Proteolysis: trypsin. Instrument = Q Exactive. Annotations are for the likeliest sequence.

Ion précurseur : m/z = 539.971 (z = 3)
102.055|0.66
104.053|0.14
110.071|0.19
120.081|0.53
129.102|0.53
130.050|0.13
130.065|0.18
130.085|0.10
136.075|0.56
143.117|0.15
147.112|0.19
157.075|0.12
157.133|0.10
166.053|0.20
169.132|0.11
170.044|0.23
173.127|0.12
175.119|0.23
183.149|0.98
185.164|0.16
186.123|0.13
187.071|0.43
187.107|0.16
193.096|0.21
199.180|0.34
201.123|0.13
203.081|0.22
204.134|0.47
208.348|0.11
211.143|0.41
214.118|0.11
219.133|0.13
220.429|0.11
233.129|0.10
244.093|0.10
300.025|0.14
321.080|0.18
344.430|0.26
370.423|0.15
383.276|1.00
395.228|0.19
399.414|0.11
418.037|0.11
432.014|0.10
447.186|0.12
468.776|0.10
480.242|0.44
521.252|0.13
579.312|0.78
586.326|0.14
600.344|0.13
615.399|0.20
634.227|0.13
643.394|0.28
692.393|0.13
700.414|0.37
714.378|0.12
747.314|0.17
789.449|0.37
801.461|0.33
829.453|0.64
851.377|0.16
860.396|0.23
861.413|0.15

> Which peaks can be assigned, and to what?
147.112 [y1], 204.134 [y2], 480.242 [y4], 579.312 [y5], 692.393 [y6], 789.449 [y7], 395.228 [y7^2], 383.276 [b3], 643.394 [b5], 700.414 [b6], 829.453 [b7], 129.102 [y1-H2O], 130.085 [y1-NH3], 186.123 [y2-H2O], 187.107 [y2-NH3], 615.399 [a5], 801.461 [a7], 447.186 [internal PYGE], 586.326 [internal PIVFE], 102.055 [E immonium], 120.081 [F immonium], 136.075 [Y immonium]

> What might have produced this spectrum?
RLLPYGEPIVFEGK (prob. 99%)

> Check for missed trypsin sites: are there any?
The peptide has 1, after R1.

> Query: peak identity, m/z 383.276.
At m/z 383.276: b3, corresponding to the first 3 residues (RLL), charge 1+.